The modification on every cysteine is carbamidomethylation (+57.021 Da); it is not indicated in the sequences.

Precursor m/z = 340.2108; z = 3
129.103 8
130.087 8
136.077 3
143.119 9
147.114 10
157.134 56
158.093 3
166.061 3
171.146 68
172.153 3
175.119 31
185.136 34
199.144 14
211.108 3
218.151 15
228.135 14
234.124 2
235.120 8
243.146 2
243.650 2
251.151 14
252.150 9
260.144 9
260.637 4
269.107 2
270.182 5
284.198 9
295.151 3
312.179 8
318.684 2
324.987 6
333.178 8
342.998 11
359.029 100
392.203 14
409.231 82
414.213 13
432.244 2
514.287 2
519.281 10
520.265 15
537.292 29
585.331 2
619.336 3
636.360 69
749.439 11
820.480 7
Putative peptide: VVAIVQPHR (99%)
PTMs: none
Precursor mass error: +2.2 ppm
Cleavages seen: 7 of 8
Source protein: UDP-N-acetylmuramate--L-alanine ligase (murC, Q57C79)
Neutral mass: 1017.611 Da
Explained peaks:
  409.231 y3+
  636.360 y5+
  175.119 y1+
  537.292 y4+
  520.265 y4-NH3+
  199.144 b2+
  392.203 y3-NH3+
  228.135 internal VQ
  749.439 y6+
  519.281 y4-H2O+
  284.198 internal VAI
  235.120 internal PH
  312.179 y2+
  820.480 y7+
  270.182 b3+
  260.637 y4-NH3++
  619.336 y5-NH3+
  295.151 y2-NH3+
  158.093 y1-NH3+
  318.684 y5++

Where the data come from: Material from Brucella abortus was analysed. Experimental condition: strain: 104-M; material: cells. The protease used was trypsin. Tandem mass spectra were obtained on Q Exactive.